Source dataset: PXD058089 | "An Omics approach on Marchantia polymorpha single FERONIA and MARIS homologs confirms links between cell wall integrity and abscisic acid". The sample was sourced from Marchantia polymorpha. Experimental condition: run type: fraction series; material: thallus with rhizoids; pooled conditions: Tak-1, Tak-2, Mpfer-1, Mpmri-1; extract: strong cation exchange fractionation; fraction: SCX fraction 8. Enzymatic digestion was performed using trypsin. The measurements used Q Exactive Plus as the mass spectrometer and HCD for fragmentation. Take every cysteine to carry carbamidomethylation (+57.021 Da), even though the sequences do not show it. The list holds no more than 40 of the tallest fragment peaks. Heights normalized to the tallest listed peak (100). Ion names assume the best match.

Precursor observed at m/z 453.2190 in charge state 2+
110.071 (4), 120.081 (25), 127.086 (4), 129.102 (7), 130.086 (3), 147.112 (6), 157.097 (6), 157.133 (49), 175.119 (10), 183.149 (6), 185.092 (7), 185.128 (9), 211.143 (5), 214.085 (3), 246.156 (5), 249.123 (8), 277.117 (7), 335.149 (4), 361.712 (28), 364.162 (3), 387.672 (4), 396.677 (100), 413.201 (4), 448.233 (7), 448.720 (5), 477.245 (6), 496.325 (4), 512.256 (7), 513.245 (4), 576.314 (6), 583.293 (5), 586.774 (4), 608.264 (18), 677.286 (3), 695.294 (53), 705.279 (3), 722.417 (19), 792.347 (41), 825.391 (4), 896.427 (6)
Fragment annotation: y1 (175.119), y2 (335.149), y3 (448.233), y4 (608.264), y5 (695.294), y6 (792.347), y6 2+ (396.677), b2 (211.143), y5-H2O (677.286), y6-H2O 2+ (387.672), a2 (183.149), internal-PS-CO (157.097), internal-PS (185.092)
Best hit: IPSCICR [almost certain]
Mods: only the fixed ones
Elemental formula: C36H64N12O11S2
Precursor mass error: -2.7 ppm
Stretches of unproven order: none